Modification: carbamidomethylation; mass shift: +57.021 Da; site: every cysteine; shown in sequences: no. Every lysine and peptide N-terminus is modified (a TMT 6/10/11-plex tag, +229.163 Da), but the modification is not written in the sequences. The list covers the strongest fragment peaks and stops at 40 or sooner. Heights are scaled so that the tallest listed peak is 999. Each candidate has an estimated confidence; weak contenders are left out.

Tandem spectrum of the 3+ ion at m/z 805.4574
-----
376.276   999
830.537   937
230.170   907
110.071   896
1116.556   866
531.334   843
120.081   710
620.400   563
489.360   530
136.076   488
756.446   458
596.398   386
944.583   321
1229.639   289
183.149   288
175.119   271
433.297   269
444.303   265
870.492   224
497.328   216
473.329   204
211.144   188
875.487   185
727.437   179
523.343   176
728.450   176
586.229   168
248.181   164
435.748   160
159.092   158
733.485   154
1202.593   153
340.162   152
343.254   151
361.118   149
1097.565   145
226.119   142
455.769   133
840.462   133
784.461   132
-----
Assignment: TISPQNMDILQNPLMIK [almost certain]
Calculated monoisotopic mass: 2413.3479 Da
Share of listed intensity explained: 62%
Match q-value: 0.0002
Source protein: Alpha-N-acetylgalactosaminidase (Naga, Q9QWR8)
Residues: 288-304
Residues whose order the peaks leave open: T1-I2, P4-Q5, M7-D8, L10-Q11
Labelled peaks: 376.276: y1; 489.360: y2; 620.400: y3; 733.485: y4; 830.537: y5; 944.583: y6; 444.303: b2; 531.334: b3; 756.446: b5; 870.492: b6; 1116.556: b8; 1229.639: b9; 728.450: a5; 183.149: internal PL-28; 211.144: internal PL; 226.119: internal PQ; 340.162: internal PQN; 361.118: internal NMD; 586.229: internal PQNMD; 230.170: cleaved tag

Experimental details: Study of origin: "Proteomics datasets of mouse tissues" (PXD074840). The biological material was derived from Mus musculus. Tissue lysis in RIPA, acetone precipitation, trypsin digestion, TMT11plex labelling, ZIC-HILIC glycopeptide enrichment; Vanquish Neo nanoLC, Orbitrap Exploris 240, DDA stepped HCD. Experimental condition: strain: C57BL/6N; sex: male and female mixed in TMT set. Proteolytic enzyme: trypsin. MS instrument: Orbitrap Exploris 240 | fragmentation: HCD.